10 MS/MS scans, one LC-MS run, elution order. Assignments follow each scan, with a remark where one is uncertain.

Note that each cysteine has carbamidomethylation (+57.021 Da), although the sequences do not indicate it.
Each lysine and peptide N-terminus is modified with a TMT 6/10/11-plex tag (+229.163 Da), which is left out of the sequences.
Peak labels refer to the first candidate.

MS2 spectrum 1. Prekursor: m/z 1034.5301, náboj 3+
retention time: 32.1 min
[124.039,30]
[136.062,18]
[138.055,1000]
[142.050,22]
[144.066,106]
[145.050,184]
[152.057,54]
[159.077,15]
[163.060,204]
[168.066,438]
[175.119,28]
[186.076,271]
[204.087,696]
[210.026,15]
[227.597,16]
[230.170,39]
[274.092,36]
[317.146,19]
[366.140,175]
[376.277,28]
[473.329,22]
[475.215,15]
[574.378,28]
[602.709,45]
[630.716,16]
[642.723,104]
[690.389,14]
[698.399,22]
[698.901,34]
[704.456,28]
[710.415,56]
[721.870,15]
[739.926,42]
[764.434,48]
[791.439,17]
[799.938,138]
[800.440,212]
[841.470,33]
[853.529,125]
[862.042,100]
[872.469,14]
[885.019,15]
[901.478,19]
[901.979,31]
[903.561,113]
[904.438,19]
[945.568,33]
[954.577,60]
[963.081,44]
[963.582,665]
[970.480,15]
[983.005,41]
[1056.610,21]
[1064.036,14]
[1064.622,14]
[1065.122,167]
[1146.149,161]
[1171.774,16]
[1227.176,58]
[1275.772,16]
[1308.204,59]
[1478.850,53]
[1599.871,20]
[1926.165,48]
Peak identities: no assignments
Assignment: not identified

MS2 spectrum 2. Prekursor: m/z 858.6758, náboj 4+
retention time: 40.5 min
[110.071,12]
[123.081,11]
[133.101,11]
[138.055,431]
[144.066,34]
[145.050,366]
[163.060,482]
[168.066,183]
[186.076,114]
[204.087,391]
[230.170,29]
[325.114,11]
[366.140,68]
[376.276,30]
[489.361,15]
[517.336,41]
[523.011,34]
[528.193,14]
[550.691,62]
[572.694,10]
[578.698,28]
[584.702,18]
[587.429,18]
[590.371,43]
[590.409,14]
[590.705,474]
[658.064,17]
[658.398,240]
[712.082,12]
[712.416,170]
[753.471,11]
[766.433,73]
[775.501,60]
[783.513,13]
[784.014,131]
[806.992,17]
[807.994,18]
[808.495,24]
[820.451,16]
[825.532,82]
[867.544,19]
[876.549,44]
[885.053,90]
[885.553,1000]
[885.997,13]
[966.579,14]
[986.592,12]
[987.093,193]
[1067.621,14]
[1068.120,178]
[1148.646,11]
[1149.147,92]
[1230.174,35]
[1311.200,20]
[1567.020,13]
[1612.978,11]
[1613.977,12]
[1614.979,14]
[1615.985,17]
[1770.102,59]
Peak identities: 376.276 y1 +K, 489.361 y2 +L, 590.409 y3 +T, 753.471 y4 +Y, 587.429 b1 +K, 138.055 HexNAc fragment oxonium, 144.066 HexNAc fragment oxonium, 168.066 HexNAc-2H2O oxonium, 186.076 HexNAc-H2O oxonium, 204.087 HexNAc oxonium, 366.140 HexHexNAc oxonium, 523.011 Y0+++, 528.193 Hex2HexNAc oxonium, 590.705 Y1+++, 658.398 Y2+++, 712.416 Y3+++, 766.433 Y4+++, 784.014 Y0++, 820.451 Y5+++, 885.553 Y1++, 987.093 Y2++, 1068.120 Y3++, 1149.147 Y4++, 1230.174 Y5++, 1567.020 Y0, 1770.102 Y1, 230.170 tag ion
Assignment: KLNYTLK carrying about 1865 Da of N-glycan of unsettled composition (prob. 90%)

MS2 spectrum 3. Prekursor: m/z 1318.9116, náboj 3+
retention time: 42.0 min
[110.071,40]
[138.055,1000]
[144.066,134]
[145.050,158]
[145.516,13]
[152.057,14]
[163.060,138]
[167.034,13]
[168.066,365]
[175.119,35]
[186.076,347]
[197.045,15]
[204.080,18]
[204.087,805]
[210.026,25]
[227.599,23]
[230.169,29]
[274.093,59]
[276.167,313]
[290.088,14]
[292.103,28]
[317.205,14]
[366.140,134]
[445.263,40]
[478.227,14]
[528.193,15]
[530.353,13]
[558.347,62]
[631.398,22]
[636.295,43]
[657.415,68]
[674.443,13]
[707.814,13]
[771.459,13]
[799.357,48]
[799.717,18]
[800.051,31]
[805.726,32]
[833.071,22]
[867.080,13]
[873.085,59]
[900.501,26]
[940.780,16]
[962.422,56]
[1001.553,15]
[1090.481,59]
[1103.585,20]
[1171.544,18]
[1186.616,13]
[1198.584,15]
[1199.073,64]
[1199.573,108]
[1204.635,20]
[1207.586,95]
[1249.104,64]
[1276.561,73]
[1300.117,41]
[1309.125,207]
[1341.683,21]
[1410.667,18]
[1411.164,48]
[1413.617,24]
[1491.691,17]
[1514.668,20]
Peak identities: 175.119 y1 +R, 276.167 y2 +T, 478.227 y4 +SD, 636.295 y6 +GT, 799.357 y7 +Y, 962.422 y8 +Y, 1090.481 y9 +Q, 1276.561 y10 +W, 1413.617 y11 +H, 1514.668 y12 +T, 317.205 b1 +S, 445.263 b2 +Q, 558.347 b3 +L, 657.415 b4 +V, 771.459 b5 +N, 900.501 b6 +E, 1001.553 b7 +T, 530.353 a3, 138.055 HexNAc fragment oxonium, 144.066 HexNAc fragment oxonium, 168.066 HexNAc-2H2O oxonium, 186.076 HexNAc-H2O oxonium, 204.087 HexNAc oxonium, 366.140 HexHexNAc oxonium, 528.193 Hex2HexNAc oxonium, 873.085 Y1+++, 940.780 Y2+++, 1207.586 Y0++, 1309.125 Y1++, 1410.667 Y2++, 1491.691 Y3++, 110.071 immonium H, 230.169 tag ion, 1411.164 Y2++ M+1
Assignment: SQLVNETHWQYYGTSDTR with an N-glycan of about 1541 Da, composition not settled (prob. 90%)

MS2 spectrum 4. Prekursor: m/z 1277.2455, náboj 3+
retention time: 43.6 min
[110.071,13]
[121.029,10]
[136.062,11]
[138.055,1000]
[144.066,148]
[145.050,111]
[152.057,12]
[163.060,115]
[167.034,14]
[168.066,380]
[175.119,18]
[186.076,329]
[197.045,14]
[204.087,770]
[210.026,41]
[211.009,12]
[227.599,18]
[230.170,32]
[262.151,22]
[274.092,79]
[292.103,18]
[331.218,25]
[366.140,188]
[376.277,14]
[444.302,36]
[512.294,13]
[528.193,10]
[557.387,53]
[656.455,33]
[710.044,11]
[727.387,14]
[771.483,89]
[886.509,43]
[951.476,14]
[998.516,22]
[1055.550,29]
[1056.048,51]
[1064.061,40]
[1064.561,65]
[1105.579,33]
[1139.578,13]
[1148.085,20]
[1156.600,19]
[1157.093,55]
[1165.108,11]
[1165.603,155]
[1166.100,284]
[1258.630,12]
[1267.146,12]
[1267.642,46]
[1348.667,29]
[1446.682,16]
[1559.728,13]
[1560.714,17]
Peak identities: 175.119 y1 +R, 262.151 y2 +S, 512.294 y4 +HI, 727.387 y6 +NT, 331.218 b1 +T, 444.302 b2 +I, 557.387 b3 +L, 656.455 b4 +V, 771.483 b5 +D, 138.055 HexNAc fragment oxonium, 144.066 HexNAc fragment oxonium, 168.066 HexNAc-2H2O oxonium, 186.076 HexNAc-H2O oxonium, 204.087 HexNAc oxonium, 366.140 HexHexNAc oxonium, 528.193 Hex2HexNAc oxonium, 1064.061 Y0++, 1165.603 Y1++, 1267.146 Y2++, 110.071 immonium H, 230.170 tag ion, 1064.561 Y0++ M+1, 1166.100 Y1++ M+1
Assignment: TILVDNNTWNNTHISR with an N-glycan of about 1703 Da, composition not settled (prob. 90%)

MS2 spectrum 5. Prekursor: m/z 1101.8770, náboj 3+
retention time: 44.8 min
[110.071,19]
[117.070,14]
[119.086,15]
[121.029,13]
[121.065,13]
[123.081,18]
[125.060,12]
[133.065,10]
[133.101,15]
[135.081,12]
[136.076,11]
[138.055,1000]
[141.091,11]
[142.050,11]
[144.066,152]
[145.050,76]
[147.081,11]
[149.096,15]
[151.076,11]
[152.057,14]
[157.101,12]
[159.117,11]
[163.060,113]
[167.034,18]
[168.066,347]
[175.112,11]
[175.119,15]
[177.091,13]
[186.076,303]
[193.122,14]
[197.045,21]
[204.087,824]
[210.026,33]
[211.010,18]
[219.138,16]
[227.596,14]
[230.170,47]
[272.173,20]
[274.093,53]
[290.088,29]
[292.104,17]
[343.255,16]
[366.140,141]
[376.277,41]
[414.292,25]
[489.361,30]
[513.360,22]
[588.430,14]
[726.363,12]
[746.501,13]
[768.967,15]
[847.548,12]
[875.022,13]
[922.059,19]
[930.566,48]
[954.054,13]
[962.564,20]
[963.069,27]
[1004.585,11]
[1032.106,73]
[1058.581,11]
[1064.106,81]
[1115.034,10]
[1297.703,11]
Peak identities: 376.277 y1 +K, 489.361 y2 +L, 588.430 y3 +V, 746.501 y5 +GT, 847.548 y6 +T, 343.255 b1 +L, 414.292 b2 +A, 513.360 b3 +V, 138.055 HexNAc fragment oxonium, 144.066 HexNAc fragment oxonium, 168.066 HexNAc-2H2O oxonium, 186.076 HexNAc-H2O oxonium, 204.087 HexNAc oxonium, 366.140 HexHexNAc oxonium, 962.564 Y0++, 1064.106 Y1++, 230.170 tag ion, 963.069 Y0++ M+1
Assignment: LAVTNTTM[Oxidation]TGTVLK with an N-glycan of about 1378 Da, composition not settled, taking the precursor as the M+1 isotope peak (prob. 90%)

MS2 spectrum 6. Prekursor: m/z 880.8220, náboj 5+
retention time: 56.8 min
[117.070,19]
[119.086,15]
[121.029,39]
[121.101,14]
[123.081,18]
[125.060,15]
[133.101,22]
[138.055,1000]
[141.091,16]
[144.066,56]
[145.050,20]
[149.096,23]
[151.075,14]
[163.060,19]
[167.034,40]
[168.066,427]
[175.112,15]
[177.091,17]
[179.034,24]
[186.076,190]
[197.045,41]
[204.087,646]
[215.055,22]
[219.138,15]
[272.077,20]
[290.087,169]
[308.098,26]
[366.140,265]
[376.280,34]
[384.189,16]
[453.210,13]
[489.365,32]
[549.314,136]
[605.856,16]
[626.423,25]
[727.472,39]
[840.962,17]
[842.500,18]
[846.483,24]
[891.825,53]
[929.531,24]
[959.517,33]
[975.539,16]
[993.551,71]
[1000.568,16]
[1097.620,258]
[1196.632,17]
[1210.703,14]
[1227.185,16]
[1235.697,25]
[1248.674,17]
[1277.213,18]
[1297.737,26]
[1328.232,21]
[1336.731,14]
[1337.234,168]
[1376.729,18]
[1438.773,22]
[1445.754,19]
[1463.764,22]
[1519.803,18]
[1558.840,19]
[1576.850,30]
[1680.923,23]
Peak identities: 376.280 y1 +K, 489.365 y2 +L, 626.423 y3 +H, 727.472 y4 +T, 842.500 y5 +D, 929.531 y6 +S, 1000.568 y7 +A, 1097.620 y8 +P, 549.314 y8++, 1210.703 y9 +L, 605.856 y9++, 1297.737 y10 +S, 1680.923 y14, 840.962 y14++, 138.055 HexNAc fragment oxonium, 144.066 HexNAc fragment oxonium, 168.066 HexNAc-2H2O oxonium, 186.076 HexNAc-H2O oxonium, 204.087 HexNAc oxonium, 290.087 NeuGc-H2O oxonium, 308.098 NeuGc oxonium, 366.140 HexHexNAc oxonium, 891.825 Y1+++, 959.517 Y2+++, 1235.697 Y0++, 1337.234 Y1++, 1438.773 Y2++, 1519.803 Y3++, 384.189 internal PSAQ
Assignment: VNLSFPSAQSLPASDTHLK, glycosylated (about 1930 Da of glycan, composition uncertain) (prob. 90%)

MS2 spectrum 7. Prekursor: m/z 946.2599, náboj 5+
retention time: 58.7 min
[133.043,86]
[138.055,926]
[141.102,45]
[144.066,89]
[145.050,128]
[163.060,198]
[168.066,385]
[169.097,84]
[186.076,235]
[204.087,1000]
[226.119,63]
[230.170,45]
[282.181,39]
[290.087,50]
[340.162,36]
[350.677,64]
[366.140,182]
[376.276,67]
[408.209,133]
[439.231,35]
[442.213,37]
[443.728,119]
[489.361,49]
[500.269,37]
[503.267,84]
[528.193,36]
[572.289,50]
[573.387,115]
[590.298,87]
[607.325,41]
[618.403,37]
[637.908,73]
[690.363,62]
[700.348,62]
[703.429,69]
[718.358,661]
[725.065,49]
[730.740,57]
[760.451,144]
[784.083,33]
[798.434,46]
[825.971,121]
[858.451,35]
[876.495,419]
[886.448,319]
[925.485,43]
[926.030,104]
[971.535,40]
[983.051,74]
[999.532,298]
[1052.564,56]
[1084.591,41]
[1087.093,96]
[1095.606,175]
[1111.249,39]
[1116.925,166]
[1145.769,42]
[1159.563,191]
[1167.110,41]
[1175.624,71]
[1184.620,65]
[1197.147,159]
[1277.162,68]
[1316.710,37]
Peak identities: 376.276 y1 +K, 489.361 y2 +L, 618.403 y3 +E, 1145.769 y6 +GLK, 573.387 y6++, 637.908 y7++ +E, 703.429 y8++ +M, 760.451 y9++ +N, 825.971 y10++ +M, 876.495 y11++ +T, 926.030 y12++ +V, 983.051 y13++ +N, 1095.606 y15++ +PQ, 730.740 y15+++, 1175.624 y16++ +C, 784.083 y16+++, 503.267 b3 +DGT, 590.298 b4 +S, 718.358 b5 +Q, 886.448 b7 +PA, 999.532 b8 +I, 1159.563 b9 +C, 1087.093 y15-NH3++, 1167.110 y16-NH3++, 572.289 b4-H2O, 700.348 b5-H2O, 690.363 a5, 858.451 a7, 971.535 a8, 138.055 HexNAc fragment oxonium, 144.066 HexNAc fragment oxonium, 168.066 HexNAc-2H2O oxonium, 186.076 HexNAc-H2O oxonium, 204.087 HexNAc oxonium, 366.140 HexHexNAc oxonium, 528.193 Hex2HexNAc oxonium, 1116.925 Y0+++, 1184.620 Y1+++, 141.102 internal PA-CO, 169.097 internal PA, 226.119 internal QP, 282.181 internal PAI, 340.162 internal PQN, 439.231 internal PQNV, 442.213 internal PAIC, 133.043 immonium C(cam), 230.170 tag ion
Assignment: DGTSQPAICPQNVTMNMEGLKELK with an N-glycan of about 1379 Da, composition not settled (prob. 90%)

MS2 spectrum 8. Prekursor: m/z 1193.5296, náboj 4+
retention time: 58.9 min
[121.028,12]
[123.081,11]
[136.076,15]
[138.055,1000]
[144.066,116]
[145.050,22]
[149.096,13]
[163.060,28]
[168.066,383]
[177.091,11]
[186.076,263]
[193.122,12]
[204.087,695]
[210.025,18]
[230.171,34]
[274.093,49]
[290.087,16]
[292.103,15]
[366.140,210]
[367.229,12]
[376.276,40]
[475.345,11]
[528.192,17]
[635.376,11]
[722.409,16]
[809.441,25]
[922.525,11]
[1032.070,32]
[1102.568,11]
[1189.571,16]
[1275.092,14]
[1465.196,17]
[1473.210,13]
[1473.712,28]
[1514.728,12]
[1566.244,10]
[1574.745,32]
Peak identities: 376.276 y1 +K, 475.345 y2 +V, 635.376 y3 +C, 722.409 y4 +S, 809.441 y5 +S, 922.525 y6 +L, 367.229 b1 +H, 1189.571 b7, 138.055 HexNAc fragment oxonium, 144.066 HexNAc fragment oxonium, 168.066 HexNAc-2H2O oxonium, 186.076 HexNAc-H2O oxonium, 204.087 HexNAc oxonium, 366.140 HexHexNAc oxonium, 528.192 Hex2HexNAc oxonium, 1473.210 Y0++, 1574.745 Y1++, 136.076 immonium Y, 230.171 tag ion, 1473.712 Y0++ M+1
Assignment: HFCLCLEGYYYNSSLSSCVK, glycosylated (about 1826 Da of glycan, composition uncertain) (prob. 90%)

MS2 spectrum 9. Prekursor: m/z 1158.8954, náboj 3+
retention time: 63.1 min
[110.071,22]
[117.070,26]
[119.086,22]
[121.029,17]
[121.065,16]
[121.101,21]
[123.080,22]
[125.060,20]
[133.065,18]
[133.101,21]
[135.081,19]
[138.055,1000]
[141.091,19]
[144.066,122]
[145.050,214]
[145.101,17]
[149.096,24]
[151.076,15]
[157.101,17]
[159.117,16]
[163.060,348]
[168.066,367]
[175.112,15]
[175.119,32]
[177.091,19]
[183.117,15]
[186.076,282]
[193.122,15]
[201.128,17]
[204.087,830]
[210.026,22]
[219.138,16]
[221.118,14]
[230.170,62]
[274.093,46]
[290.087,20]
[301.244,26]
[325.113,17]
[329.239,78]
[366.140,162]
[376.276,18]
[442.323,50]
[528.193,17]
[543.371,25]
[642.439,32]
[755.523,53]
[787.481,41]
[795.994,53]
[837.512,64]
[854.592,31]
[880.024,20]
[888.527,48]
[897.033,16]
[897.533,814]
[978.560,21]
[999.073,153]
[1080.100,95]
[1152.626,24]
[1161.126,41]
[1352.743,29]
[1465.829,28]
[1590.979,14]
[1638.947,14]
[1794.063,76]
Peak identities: 175.119 y1 +R, 329.239 b1 +V, 442.323 b2 +I, 543.371 b3 +T, 642.439 b4 +V, 755.523 b5 +L, 854.592 b6 +V, 301.244 a1, 138.055 HexNAc fragment oxonium, 144.066 HexNAc fragment oxonium, 168.066 HexNAc-2H2O oxonium, 186.076 HexNAc-H2O oxonium, 204.087 HexNAc oxonium, 274.093 NeuAc-H2O oxonium, 366.140 HexHexNAc oxonium, 528.193 Hex2HexNAc oxonium, 795.994 Y0++, 897.533 Y1++, 999.073 Y2++, 1080.100 Y3++, 1161.126 Y4++, 1590.979 Y0, 1794.063 Y1, 230.170 tag ion
Assignment: VITVLVANYTLR with an N-glycan of about 1882 Da, composition not settled, taking the precursor as the M+2 isotope peak (prob. 90%)

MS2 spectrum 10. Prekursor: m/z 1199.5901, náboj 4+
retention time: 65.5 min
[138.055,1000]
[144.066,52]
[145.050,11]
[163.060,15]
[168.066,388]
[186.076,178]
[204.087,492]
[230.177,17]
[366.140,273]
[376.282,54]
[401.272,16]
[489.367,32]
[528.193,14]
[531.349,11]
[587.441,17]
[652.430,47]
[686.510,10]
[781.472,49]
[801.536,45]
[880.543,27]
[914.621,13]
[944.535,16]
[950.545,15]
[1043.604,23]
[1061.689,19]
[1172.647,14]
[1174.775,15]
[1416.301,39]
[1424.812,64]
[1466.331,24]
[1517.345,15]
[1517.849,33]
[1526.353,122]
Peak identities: 376.282 y1 +K, 489.367 y2 +L, 652.430 y3 +Y, 781.472 y4 +E, 880.543 y5 +V, 1043.604 y6 +Y, 1172.647 y7 +E, 686.510 b2 +KV, 801.536 b3 +D, 401.272 b3++, 914.621 b4 +L, 1061.689 b5 +F, 531.349 b5++, 1174.775 b6 +L, 138.055 HexNAc fragment oxonium, 144.066 HexNAc fragment oxonium, 168.066 HexNAc-2H2O oxonium, 186.076 HexNAc-H2O oxonium, 204.087 HexNAc oxonium, 366.140 HexHexNAc oxonium, 528.193 Hex2HexNAc oxonium, 1424.812 Y0++, 1526.353 Y1++
Assignment: KVDLFLNGTTEEYVEYLK, glycosylated (about 1947 Da of glycan, composition uncertain) (prob. 90%)

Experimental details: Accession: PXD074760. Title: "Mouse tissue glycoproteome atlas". Source species: Mus musculus. RIPA lysis, acetone precipitation, reduction/alkylation, trypsin digestion, TMT11plex labelling per tissue (5 male, 5 female, pooled reference), ZIC-HILIC glycopeptide enrichment; nanoLC on Aurora column, Orbitrap Exploris 240, positive DDA, stepped HCD for glycopeptides. Recorded for this sample: strain: C57BL/6N; material: small intestine; extract: glycopeptide enriched (ZIC-HILIC); sex: 5 male and 5 female mice plus pooled reference in one TMT set. Peptides were generated by digestion with trypsin. Spectra were recorded on Orbitrap Exploris 240 using HCD fragmentation.